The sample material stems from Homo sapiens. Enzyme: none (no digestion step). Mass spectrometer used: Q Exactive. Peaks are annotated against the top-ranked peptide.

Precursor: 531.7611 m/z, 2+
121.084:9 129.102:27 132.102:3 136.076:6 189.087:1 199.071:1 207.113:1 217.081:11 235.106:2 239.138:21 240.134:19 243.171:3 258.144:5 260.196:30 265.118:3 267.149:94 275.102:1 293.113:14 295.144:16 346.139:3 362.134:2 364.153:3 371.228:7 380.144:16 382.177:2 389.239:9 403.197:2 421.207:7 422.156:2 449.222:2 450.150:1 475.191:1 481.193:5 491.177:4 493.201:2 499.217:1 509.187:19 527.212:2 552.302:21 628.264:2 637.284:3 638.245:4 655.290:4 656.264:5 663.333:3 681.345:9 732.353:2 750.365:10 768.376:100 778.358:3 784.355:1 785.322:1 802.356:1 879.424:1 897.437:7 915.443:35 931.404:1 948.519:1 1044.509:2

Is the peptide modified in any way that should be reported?
The answer is no.

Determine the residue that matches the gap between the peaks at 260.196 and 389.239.
The residue mass of glutamate (E) is 129.043, which matches the gap of 129.043.

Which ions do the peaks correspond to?
132.102 -> y1 +L | 260.196 -> y2 +K | 389.239 -> y3 +E | 552.302 -> y4 +Y | 681.345 -> y5 +E | 768.376 -> y6 +S | 915.443 -> y7 +F | 295.144 -> b2 +FF | 382.177 -> b3 +S | 243.171 -> y2-NH3 | 371.228 -> y3-H2O | 663.333 -> y5-H2O | 750.365 -> y6-H2O | 897.437 -> y7-H2O | 449.222 -> y7-H2O(2+) | 656.264 -> b5-H2O | 267.149 -> a2 | 189.087 -> internal SE-CO | 199.071 -> internal SE-H2O | 207.113 -> internal FS-CO | 217.081 -> internal SE | 235.106 -> internal FS | 240.134 -> internal EK-H2O | 258.144 -> internal EK | 265.118 -> internal EY-CO | 275.102 -> internal EY-H2O | 293.113 -> internal EY | 362.134 -> internal SEY-H2O | 380.144 -> internal SEY | 403.197 -> internal YEK-H2O | 421.207 -> internal YEK | 422.156 -> internal EYE | 509.187 -> internal SEYE | 527.212 -> internal FSEY | 136.076 -> imm. Y

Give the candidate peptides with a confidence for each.
FFSEYEKL
Match confidence: 0.99
Also possible: none in contention

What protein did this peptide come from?
Calcium-binding protein 39 (CAB39, Q9Y376), residues 210 to 217.